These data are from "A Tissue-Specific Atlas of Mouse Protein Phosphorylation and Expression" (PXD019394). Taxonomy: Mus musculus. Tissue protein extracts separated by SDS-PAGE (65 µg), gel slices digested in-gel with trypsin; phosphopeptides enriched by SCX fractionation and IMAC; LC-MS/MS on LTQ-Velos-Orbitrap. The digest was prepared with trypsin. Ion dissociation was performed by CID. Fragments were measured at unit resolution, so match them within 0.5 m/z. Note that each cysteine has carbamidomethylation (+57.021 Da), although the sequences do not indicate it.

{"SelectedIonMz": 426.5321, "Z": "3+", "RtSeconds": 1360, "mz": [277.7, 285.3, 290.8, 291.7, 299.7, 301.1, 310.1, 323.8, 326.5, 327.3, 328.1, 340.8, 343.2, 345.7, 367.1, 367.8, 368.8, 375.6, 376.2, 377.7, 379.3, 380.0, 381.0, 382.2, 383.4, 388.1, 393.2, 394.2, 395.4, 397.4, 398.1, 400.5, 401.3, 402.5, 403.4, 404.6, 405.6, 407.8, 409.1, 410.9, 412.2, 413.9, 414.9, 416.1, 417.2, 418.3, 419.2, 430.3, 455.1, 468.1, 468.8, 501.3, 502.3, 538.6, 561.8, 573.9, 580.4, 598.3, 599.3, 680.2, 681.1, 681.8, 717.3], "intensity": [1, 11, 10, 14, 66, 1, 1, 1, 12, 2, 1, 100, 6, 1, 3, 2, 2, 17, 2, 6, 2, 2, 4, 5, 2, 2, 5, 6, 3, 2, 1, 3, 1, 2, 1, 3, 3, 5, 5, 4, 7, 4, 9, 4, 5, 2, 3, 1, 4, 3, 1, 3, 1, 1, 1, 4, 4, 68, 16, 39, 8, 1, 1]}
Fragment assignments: y3 +PAR (343.2), y5 +AS (501.3), y6 +P (598.3), y6^2 (299.7), y10^2 (573.9), b3 +MRS(+79.97) (455.1), b5 +PQ (680.2), b5^2 (340.8), y6-H2O^2 (290.8), b5-H3PO4^2 (291.7), b7-H3PO4^2 (375.6), b8-H3PO4^2 (419.2), y5 isotope (502.3), y6 isotope (599.3), b5 isotope (681.1)
Candidates:
#1 MRS(+79.97)PQPASPAR (prob. 0.98)
Monoisotopic mass: 1276.5748 Da; Measured neutral mass: 1276.574 Da; Residues the ladder does not order: R2-S3, P4-Q5, A7-S8, P9-R11